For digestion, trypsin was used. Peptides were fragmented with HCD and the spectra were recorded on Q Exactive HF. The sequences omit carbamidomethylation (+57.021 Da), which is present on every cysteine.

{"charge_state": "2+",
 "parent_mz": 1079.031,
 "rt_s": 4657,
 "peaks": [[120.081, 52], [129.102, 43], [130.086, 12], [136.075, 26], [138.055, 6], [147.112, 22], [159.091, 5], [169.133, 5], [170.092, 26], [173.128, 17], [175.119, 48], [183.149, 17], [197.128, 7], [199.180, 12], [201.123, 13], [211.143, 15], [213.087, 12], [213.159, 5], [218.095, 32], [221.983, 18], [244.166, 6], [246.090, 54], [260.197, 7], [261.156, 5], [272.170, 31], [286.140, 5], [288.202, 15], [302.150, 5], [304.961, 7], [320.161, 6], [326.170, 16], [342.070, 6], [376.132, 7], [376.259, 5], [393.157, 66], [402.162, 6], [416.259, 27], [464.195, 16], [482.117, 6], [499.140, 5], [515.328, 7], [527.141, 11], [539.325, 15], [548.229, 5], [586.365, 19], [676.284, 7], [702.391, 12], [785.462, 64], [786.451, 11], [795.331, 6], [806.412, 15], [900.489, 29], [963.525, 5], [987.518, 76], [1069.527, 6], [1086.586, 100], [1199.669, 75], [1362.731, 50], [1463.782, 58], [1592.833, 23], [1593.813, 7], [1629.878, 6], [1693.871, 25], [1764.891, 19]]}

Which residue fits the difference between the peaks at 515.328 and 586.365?
The observed gap, 71.037, agrees with the residue mass of alanine (A), 71.037.

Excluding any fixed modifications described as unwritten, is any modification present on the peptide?
No modification to report.

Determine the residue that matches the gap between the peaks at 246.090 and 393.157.
They sit 147.067 apart, and that matches phenylalanine (F) (residue mass 147.068).

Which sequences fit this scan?
NMFATETYIVSDAQAVQIR - 0.99

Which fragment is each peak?
ion	m/z
y1 +R	175.12
y2 +I	288.20
y3 +Q	416.26
y4 +V	515.33
y5 +A	586.37
y7 +AQ	785.46
y8 +D	900.49
y9 +S	987.52
y10 +V	1086.59
y11 +I	1199.67
y12 +Y	1362.73
y13 +T	1463.78
y14 +E	1592.83
y15 +T	1693.87
b2 +NM	246.09
b3 +F	393.16
b4 +A	464.20
b7 +TET	795.33
b3-NH3	376.13
a2	218.10
IV internal	213.16
FAT-H2O internal	302.15
FAT internal	320.16
SDAQ internal	402.16
immonium F	120.08
immonium Y	136.08

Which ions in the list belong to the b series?
b2, b3, b4 and b7.

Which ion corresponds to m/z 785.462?
The ion at m/z 785.462 is y7, corresponding to the last 7 residues (AQAVQIR), charge 1+.

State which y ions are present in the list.
y1, y2, y3, y4, y5, y7, y8, y9, y10, y11, y12, y13, y14 and y15.

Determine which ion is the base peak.
m/z 1086.586: y10, the last 10 residues (VSDAQAVQIR), charge 1+.